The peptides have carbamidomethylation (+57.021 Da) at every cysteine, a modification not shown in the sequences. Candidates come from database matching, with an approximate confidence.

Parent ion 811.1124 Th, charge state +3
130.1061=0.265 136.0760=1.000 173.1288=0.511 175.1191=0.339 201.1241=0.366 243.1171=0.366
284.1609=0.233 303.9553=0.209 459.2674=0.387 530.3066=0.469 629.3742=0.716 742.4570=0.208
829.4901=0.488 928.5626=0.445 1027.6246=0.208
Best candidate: SITLTNLNPGTEYVVSIVALNGR
Probability correct: 0.90
Other candidates: none close
Elemental formula: C107H179N29O35
Calculated monoisotopic mass: 2430.3118 Da
Matched intensity: 86%
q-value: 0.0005
Protein match: Fibronectin (FN1, Q28377)
Protein positions: 1503-1525
Precursor neutral mass: 2430.315 Da
Order taken from the database: S1-I2, T3-Y13, L20-G22
Fragment assignments: immonium Y 136.0760 | a2 173.1288 | y1 175.1191 | b2 201.1241 | b3-H2O 284.1609 | y4 459.2674 | y5 530.3066 | y6 629.3742 | y7 742.4570 | y8 829.4901 | y9 928.5626 | y10 1027.6246

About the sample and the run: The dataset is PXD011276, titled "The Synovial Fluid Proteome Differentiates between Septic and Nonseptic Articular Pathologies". Sampled organism(s): Equus caballus. Digestion was done with trypsin. What were the spectra measured on? Q Exactive.